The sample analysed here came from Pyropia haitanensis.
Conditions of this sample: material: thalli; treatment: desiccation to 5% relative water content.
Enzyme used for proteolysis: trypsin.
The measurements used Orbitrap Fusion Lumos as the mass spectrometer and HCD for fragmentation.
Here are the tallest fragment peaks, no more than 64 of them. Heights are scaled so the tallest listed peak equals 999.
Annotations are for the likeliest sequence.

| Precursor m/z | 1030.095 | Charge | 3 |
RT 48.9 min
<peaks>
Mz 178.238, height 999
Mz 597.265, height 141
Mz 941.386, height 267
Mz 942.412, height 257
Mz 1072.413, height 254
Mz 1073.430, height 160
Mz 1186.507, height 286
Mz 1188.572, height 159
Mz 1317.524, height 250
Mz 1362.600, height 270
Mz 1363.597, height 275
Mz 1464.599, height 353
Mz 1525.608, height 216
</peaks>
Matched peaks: 941.386 is y7 | 1072.413 is y8 | 1317.524 is y10 | 1464.599 is y11 | 1525.608 is b13
Rank 1: ISMQHTYVDGDDYVFMNMETYDEER
Assignment confidence: tentative